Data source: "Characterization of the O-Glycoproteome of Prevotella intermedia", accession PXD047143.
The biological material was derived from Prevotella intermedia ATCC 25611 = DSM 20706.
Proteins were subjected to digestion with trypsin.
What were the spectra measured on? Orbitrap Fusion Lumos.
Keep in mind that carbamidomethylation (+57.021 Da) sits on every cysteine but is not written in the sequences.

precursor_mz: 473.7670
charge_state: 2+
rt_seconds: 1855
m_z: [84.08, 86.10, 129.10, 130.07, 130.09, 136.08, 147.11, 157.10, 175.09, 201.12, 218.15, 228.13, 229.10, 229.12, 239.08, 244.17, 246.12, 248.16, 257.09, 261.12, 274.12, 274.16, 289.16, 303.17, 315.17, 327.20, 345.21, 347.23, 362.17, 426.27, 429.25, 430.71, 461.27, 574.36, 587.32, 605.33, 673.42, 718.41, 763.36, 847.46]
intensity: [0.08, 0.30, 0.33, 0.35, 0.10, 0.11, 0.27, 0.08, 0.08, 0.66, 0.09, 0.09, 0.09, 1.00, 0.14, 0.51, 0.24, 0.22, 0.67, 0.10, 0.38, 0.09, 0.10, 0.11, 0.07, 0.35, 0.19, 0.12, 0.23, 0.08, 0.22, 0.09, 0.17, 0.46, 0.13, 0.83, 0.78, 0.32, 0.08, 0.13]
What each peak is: {"229.12": "b2", "605.33": "y5", "201.12": "a2", "244.17": "y2", "327.20": "y3-H2O", "129.10": "y1-H2O", "718.41": "y6", "86.10": "immonium L/I", "147.11": "y1", "362.17": "int PYT", "345.21": "y3", "847.46": "y7", "587.32": "y5-H2O", "136.08": "immonium Y", "303.17": "y5^2", "130.09": "y1-NH3", "261.12": "int PY", "84.08": "immonium K-NH3"}
First choice: VEIPYTPK 0.99
Modifications: none
Chemical formula: C45H71N9O13
Bonds covered: 6 of 7
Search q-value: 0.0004
Neutral mass: 945.519 Da